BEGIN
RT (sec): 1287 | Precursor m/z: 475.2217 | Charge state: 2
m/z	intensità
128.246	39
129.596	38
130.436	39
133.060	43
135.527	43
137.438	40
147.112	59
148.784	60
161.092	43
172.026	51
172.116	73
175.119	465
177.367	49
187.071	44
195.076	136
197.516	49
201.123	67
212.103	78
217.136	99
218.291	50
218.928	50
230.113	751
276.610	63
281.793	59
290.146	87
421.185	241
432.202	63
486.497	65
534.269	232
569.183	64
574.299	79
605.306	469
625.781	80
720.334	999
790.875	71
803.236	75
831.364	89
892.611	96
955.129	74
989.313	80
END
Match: TQDALMDR (probable)
Chemical formula: C37H64N12O15S; Monoisotopic mass: 948.4335 Da; Mass error: -4.9 ppm; Matched intensity: 65%; Backbone bonds with an ion: 6 of 7; Measured neutral mass: 948.429 Da; Order not shown by the fragments: T1-Q2
Labelled peaks:
ion	m/z
y1	175.119
DA internal	187.071
b2-H2O	212.103
b2	230.113
y2	290.146
y3	421.185
y4	534.269
y5	605.306
y6	720.334
y7-NH3	831.364

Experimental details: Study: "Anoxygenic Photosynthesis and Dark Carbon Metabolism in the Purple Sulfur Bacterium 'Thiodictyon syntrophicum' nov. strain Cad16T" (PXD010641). Species of origin: Candidatus Thiodictyon syntrophicum str. Cad16. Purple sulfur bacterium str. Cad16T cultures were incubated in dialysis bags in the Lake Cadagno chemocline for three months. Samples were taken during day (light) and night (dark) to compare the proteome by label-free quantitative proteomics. Sample details: strain: Cad16T; genome: GCA_002813775.1; material: cells from in situ dialysis bag culture; medium: autotrophic Pfennig's medium II; setting: Lake Cadagno chemocline, in situ. Protease for the digest: trypsin. The mass spectrometer used was Q Exactive, with HCD as the fragmentation method.